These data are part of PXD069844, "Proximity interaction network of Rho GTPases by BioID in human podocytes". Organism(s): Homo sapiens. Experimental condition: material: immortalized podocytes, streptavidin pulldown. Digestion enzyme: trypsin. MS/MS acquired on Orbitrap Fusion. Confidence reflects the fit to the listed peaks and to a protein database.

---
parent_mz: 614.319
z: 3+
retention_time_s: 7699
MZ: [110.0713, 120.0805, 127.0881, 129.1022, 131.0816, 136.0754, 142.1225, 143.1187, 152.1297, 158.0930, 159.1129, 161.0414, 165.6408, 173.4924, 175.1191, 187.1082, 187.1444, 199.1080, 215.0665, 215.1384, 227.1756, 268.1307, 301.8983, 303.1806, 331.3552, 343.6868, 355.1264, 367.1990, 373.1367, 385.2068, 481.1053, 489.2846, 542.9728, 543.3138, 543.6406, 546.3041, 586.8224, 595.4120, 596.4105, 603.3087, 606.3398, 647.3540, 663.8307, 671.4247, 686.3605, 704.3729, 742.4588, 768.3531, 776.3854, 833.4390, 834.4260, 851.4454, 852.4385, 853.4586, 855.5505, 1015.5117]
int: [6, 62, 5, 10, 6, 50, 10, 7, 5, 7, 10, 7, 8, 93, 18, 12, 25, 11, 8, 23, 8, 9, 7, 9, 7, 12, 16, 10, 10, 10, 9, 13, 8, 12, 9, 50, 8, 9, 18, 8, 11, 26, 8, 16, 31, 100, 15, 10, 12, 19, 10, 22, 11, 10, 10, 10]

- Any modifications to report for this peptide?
  No reportable modification.

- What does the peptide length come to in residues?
  The peptide is 17 residues long.

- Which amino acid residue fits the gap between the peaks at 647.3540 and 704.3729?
  The distance between the peaks is 57.0189, which fits the residue mass of glycine (G), 57.0215.

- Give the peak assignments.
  [(175.1191, "y1"), (303.1806, "y2"), (489.2846, "y4"), (546.3041, "y5"), (647.3540, "y6"), (704.3729, "y7"), (851.4454, "y8"), (215.1384, "b2"), (158.0930, "y1-NH3"), (686.3605, "y7-H2O"), (343.6868, "y7-H2O(2+)"), (833.4390, "y8-H2O"), (834.4260, "y8-NH3"), (187.1444, "a2"), (159.1129, "int(SV-CO)"), (187.1082, "int(SV)"), (199.1080, "int(TP)"), (120.0805, "imm F"), (136.0754, "imm Y")]

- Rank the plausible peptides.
  LTPTSVLDYFGTGSVQR (99%)

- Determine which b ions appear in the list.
  b2.